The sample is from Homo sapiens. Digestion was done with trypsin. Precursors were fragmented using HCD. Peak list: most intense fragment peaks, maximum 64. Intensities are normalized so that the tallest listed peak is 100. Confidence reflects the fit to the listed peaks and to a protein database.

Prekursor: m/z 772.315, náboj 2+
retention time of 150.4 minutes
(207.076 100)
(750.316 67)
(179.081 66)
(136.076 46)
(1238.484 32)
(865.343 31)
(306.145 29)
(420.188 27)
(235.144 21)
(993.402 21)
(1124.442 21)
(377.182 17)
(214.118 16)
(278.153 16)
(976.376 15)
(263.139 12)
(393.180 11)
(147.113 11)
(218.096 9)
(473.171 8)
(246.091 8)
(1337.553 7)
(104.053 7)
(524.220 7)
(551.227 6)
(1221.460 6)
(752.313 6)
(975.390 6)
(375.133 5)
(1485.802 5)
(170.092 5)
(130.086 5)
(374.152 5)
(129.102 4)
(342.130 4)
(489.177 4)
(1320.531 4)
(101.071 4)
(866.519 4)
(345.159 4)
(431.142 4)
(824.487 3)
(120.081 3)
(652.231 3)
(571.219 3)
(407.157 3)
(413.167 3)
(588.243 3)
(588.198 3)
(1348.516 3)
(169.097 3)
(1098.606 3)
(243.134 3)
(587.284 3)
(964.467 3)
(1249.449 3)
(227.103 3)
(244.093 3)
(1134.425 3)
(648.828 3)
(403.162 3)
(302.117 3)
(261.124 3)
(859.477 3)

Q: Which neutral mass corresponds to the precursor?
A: It comes to 1542.615 Da, via (m/z − 1.00728) × 2.

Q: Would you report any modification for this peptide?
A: Yes, record carbamylation on the N-terminus.

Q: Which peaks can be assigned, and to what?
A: {"y1 +K": 147.11, "y2 +M": 278.15, "y3 +D": 393.18, "y4 +M": 524.22, "y6 +PE": 750.32, "y7 +D": 865.34, "y8 +Q": 993.40, "y9 +M": 1124.44, "y10 +N": 1238.48, "y11 +V": 1337.55, "b1 +[+43.0058]-Y": 207.08, "b2 +V": 306.15, "b3 +N": 420.19, "b4 +M": 551.23, "y1-H2O": 129.10, "y1-NH3": 130.09, "y2-NH3": 261.12, "y8-H2O": 975.39, "y8-NH3": 976.38, "y10-NH3": 1221.46, "y11-NH3": 1320.53, "b3-NH3": 403.16, "b9-NH3": 1134.43, "b10-NH3": 1249.45, "a1": 179.08, "internal VN": 214.12, "internal NM-CO": 218.10, "internal PE": 227.10, "internal QD": 244.09, "internal NM": 246.09, "internal DPE": 342.13, "internal VNM": 345.16, "internal NMQ": 374.15, "internal MQD": 375.13, "internal DPEM": 473.17, "internal NMQD": 489.18, "imm Q": 101.07, "imm M": 104.05, "imm Y": 136.08}

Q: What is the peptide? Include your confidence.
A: [+43.0058]-YVNMQDPEMDMK
Confidence in the match: 0.99

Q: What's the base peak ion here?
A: Ion b1 is the peak at m/z 207.076: the first residue (Y), charge 1+.

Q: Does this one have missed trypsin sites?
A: None present.